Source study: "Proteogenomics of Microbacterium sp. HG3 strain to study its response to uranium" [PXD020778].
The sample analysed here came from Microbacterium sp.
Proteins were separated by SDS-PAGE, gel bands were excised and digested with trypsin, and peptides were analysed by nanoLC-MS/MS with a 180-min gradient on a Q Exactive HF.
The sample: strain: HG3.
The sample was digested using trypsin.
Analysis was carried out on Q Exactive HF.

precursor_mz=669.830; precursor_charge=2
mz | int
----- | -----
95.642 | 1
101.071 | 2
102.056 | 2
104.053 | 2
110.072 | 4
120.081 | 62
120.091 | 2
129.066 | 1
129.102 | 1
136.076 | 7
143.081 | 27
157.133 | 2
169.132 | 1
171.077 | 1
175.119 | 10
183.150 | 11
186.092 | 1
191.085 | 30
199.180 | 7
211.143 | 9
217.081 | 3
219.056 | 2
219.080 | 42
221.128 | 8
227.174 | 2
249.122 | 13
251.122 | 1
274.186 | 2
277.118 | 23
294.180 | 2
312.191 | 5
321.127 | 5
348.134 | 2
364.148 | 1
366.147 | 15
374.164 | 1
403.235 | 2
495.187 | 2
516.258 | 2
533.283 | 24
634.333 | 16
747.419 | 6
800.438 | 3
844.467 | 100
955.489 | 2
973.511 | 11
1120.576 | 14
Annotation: 175.12: y1+ +R; 533.28: y5+; 634.33: y6+ +T; 747.42: y7+ +I; 844.47: y8+ +P; 973.51: y9+ +E; 1120.58: y10+ +F; 219.08: b2+ +SM; 366.15: b3+ +F; 495.19: b4+ +E; 516.26: y5-NH3+; 955.49: y9-H2O+; 348.13: b3-H2O+; 191.09: a2+; 183.15: int(PI-CO); 211.14: int(PI); 249.12: int(FE-CO); 277.12: int(FE); 294.18: int(PIT-H2O); 312.19: int(PIT); 102.06: Imm-E; 104.05: Imm-M; 120.08: Imm-F
Peptide candidates:
  SMFEPITPGGFR - 99%
Molecular formula: C61H91N15O17S
Monoisotopic mass: 1337.6438 Da
Bonds covered: 7 of 11
Observed mass: 1337.645 Da
Stretches of unproven order: S1-M2, P8-F11